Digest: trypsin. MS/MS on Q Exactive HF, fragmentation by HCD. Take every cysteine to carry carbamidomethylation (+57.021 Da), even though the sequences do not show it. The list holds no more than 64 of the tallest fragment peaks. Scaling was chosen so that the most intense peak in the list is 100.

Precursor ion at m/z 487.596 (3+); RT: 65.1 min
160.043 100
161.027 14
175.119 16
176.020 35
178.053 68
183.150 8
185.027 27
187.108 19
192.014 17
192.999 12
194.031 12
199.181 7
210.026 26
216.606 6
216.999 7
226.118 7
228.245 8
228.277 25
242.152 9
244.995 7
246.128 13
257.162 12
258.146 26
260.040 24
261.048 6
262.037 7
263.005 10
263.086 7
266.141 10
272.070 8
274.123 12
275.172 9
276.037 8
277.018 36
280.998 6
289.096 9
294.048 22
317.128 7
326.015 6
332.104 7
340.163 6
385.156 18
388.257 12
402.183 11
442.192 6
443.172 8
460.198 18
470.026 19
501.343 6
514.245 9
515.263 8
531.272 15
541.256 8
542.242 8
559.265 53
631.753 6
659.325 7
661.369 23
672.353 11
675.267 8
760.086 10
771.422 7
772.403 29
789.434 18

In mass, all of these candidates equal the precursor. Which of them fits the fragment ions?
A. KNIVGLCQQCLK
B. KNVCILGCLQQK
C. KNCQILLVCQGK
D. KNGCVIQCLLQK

D

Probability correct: 0.99
Fragment assignments:
b2-NH3 226.118
y2-H2O 257.162
y2-NH3 258.146
y2 275.172
internal GCV 317.128
internal NGC 332.104
y3 388.257
internal IQC 402.183
b4-H2O 442.192
b4-NH3 443.172
b4 460.198
y4 501.343
internal IQCL 515.263
a5 531.272
b5-H2O 541.256
b5-NH3 542.242
b5 559.265
y5 661.369
b6 672.353
y6-NH3 772.403
y6 789.434